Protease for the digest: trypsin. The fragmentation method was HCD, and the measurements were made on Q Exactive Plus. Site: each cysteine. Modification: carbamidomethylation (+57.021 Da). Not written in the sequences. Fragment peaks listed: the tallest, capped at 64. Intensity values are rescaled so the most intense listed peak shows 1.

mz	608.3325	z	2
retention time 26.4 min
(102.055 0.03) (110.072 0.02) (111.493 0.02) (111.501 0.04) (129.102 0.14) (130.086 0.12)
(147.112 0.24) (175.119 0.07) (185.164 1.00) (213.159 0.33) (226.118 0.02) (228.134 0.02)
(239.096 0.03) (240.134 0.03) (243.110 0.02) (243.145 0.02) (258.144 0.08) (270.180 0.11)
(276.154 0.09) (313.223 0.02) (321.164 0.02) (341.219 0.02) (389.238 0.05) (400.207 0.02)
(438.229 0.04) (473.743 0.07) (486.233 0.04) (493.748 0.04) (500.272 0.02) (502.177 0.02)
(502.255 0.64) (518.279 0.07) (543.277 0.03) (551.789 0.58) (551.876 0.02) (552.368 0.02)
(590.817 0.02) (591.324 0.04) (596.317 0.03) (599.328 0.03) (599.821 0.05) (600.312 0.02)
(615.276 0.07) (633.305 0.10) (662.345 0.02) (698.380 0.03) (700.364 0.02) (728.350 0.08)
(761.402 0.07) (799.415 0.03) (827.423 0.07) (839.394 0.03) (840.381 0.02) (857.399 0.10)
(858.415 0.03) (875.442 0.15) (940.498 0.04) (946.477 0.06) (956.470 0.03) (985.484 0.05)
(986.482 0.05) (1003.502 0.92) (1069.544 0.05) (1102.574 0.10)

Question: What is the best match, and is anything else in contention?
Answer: IVGANKDELEK
Certainty: 99%

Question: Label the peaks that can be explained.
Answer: 147.112 = y_1 | 276.154 = y_2 | 389.238 = y_3 | 518.279 = y_4 | 633.305 = y_5 | 761.402 = y_6 | 875.442 = y_7 | 438.229 = y_7++ | 946.477 = y_8 | 473.743 = y_8++ | 1003.502 = y_9 | 502.255 = y_9++ | 1102.574 = y_10 | 551.789 = y_10++ | 213.159 = b_2 | 270.180 = b_3 | 341.219 = b_4 | 698.380 = b_7 | 827.423 = b_8 | 940.498 = b_9 | 1069.544 = b_10 | 129.102 = y_1-H2O | 130.086 = y_1-NH3 | 258.144 = y_2-H2O | 500.272 = y_4-H2O | 858.415 = y_7-NH3 | 985.484 = y_9-H2O | 986.482 = y_9-NH3 | 543.277 = y_10-NH3++ | 185.164 = a_2 | 313.223 = a_4 | 599.328 = p-H2O++ | 599.821 = p-NH3++ | 228.134 = VGA internal | 243.110 = GAN internal | 243.145 = NK internal | 102.055 = Imm-E

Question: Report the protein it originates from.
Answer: Thioredoxin domain-containing protein (Mp_3g04870, A0AAF6AXI0), residues 124 to 134 (not unique: other genes encoding it, 1).